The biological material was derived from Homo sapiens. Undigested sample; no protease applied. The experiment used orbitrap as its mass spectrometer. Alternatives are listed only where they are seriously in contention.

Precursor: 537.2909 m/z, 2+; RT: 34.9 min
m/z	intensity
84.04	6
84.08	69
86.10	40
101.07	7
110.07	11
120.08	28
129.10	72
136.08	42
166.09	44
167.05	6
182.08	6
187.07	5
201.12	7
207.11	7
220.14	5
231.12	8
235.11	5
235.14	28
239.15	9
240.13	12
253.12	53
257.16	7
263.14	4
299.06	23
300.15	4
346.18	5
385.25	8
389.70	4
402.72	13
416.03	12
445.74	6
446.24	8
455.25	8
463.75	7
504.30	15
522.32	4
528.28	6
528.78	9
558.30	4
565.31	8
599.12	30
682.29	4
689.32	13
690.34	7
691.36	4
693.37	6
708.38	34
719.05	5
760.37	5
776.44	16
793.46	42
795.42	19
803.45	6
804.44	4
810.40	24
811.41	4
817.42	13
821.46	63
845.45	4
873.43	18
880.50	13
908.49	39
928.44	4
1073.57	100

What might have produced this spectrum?
#1 KQKHGEISF (0.99)

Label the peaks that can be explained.
  84.04 Imm-E-H2O
  84.08 Imm-K-NH3
  86.10 Imm-L/I
  101.07 Imm-Q
  110.07 Imm-H
  120.08 Imm-F
  166.09 y1
  187.07 GE internal
  201.12 IS internal
  235.11 y2-H2O
  239.15 b2-H2O
  240.13 b2-NH3
  253.12 y2
  257.16 b2
  300.15 GEI internal
  346.18 b6-NH3++
  385.25 b3
  402.72 b7-NH3++
  445.74 b8-H2O++
  446.24 b8-NH3++
  504.30 b4-H2O
  522.32 b4
  528.28 precursor-H2O++
  528.78 precursor-NH3++
  689.32 y6
  691.36 b6-NH3
  708.38 b6
  793.46 a7
  803.45 b7-H2O
  817.42 y7
  821.46 b7
  880.50 a8
  908.49 b8
  928.44 y8-NH3
  1073.57 precursor

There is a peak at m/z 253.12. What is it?
Identity of m/z 253.12: y2 - the last 2 residues (SF), charge 1+.

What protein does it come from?
A-kinase anchor protein 9 (AKAP9, Q99996), residues 967 to 975.

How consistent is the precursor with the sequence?
The error is +0.7 ppm, given a calculated m/z of 537.2905.